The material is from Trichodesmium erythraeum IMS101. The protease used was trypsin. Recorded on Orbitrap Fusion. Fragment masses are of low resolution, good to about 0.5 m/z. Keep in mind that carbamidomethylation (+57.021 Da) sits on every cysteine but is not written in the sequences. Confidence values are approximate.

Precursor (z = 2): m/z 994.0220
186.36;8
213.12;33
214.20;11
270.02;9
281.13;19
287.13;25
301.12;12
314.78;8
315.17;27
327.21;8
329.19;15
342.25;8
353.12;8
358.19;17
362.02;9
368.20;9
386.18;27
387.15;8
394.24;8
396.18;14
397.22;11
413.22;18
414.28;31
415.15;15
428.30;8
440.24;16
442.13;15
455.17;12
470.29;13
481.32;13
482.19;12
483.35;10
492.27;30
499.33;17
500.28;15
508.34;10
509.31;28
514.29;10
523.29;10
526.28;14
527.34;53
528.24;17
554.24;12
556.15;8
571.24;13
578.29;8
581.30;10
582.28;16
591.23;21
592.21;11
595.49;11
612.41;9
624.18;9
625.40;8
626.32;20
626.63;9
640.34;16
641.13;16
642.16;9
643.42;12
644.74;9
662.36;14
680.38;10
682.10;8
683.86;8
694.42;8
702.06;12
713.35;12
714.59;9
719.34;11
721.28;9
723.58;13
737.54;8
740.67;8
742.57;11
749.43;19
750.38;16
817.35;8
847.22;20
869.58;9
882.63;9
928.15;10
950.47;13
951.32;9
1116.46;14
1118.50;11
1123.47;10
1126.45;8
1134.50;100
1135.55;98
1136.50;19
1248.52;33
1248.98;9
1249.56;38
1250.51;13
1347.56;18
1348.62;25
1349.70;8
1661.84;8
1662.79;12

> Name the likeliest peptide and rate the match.
VLISGGIVNPSSNSAVSEEK - 99%

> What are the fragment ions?
y(11) 1134.50
b(6) 527.34
y(12) 1248.52
b(2) 213.12
y(4) 492.27
b(6)-H2O 509.31
y(5) 591.23
y(7) 749.43
y(13) 1347.56
b(4) 413.22
b(6)+i 528.24
a(6) 499.33
b(7) 640.34
y(11)-H2O 1116.46
y(6) 662.36
b(5) 470.29
y(9) or b(10) 950.47
a(7) 612.41
y(17) 1661.84

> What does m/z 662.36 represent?
The peak at m/z 662.36 is the ion y(6), which here means the last 6 residues (AVSEEK), charge 1+.

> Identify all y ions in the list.
y4, y5, y6, y7, y11, y12, y13 and y17.

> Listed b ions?
b2, b4, b5, b6 and b7.

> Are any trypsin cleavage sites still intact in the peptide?
The peptide contains none.